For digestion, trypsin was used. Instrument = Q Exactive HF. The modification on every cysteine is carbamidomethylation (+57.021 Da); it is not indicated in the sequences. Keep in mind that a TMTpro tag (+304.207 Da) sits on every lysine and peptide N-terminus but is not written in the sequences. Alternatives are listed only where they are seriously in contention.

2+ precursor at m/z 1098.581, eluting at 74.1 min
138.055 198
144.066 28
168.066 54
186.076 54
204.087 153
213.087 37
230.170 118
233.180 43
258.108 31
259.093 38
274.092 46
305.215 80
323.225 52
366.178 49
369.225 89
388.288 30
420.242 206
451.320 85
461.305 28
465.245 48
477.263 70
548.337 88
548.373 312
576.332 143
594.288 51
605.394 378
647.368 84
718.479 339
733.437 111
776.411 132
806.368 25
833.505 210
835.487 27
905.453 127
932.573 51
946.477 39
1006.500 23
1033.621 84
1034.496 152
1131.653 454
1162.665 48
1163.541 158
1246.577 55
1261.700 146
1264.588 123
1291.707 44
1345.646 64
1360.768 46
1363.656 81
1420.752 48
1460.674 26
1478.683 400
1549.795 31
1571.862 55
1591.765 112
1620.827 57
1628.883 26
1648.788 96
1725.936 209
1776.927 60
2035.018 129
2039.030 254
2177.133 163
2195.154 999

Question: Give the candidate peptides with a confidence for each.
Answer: DGVAEEEETVDLGPK
Probability correct: 99%

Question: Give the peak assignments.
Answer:
y1 451.320
y2 548.373
y3 605.394
y4 718.479
y5 833.505
y6 932.573
y7 1033.621
y8 1162.665
y9 1291.707
y10 1420.752
y11 1549.795
y12 1620.827
y14 1776.927
b1 420.242
b2 477.263
b3 576.332
b4 647.368
b5 776.411
b6 905.453
b7 1034.496
b8 1163.541
b9 1264.588
b10 1363.656
b11 1478.683
b12 1591.765
b13 1648.788
b9-H2O 1246.577
b10-H2O 1345.646
b11-H2O 1460.674
a3 548.337
a7 1006.500
internal-EE 259.093
tag ion 305.215

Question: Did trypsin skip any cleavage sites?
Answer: It has none.